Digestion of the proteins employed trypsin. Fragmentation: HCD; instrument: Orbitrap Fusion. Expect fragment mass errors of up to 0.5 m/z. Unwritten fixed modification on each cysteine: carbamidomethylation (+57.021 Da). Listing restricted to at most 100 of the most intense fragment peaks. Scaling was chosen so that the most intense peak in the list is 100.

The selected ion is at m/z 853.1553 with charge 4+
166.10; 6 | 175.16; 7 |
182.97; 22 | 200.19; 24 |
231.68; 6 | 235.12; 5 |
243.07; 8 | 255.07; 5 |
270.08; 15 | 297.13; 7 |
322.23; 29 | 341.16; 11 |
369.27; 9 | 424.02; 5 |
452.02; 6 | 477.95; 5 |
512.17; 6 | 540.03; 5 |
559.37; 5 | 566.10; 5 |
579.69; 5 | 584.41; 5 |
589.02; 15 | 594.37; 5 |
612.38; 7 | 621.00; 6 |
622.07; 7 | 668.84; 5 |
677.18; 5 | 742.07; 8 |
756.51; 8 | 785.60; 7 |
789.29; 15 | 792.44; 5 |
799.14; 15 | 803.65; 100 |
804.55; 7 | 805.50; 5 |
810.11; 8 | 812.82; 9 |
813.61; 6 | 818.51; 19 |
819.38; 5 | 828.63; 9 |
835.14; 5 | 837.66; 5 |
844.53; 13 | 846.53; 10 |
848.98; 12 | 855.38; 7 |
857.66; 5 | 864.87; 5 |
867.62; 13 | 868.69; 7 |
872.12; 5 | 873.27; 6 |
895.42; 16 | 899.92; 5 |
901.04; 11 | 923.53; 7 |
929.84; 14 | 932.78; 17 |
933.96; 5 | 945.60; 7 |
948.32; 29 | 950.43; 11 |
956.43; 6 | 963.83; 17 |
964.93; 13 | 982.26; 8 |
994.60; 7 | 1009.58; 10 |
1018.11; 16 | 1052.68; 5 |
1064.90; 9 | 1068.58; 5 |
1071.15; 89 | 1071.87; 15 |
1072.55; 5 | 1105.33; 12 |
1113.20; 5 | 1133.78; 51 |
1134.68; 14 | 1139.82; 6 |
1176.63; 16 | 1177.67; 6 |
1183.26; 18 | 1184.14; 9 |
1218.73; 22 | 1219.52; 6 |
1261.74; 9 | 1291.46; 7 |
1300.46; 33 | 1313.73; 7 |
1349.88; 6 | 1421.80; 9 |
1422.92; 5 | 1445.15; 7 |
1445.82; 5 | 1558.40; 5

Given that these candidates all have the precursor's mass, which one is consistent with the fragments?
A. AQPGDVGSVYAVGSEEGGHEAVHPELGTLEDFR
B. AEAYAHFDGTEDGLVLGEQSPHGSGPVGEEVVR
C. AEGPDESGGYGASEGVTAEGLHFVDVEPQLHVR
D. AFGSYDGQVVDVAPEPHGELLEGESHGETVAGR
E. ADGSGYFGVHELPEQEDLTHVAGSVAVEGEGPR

A, that is, AQPGDVGSVYAVGSEEGGHEAVHPELGTLEDFR.

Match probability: 99%
Assignments:
- 175.16: y1+
- 182.97: b2-NH3+
- 200.19: b2+
- 297.13: b3+
- 322.23: y2+
- 589.02: y10++
- 789.29: y22+++
- 812.82: y23+++
- 848.98: p-H2O++++
- 932.78: y17++
- 948.32: y27+++
- 950.43: y8+
- 956.43: b10-H2O+
- 963.83: b20++
- 1071.15: y31+++
- 1105.33: y20++
- 1133.78: y21++
- 1176.63: y10+
- 1177.67: y10+ isotope
- 1183.26: y22++
- 1218.73: y23++
- 1300.46: y24++
- 1313.73: y11+
- 1349.88: y25++
- 1421.80: y27++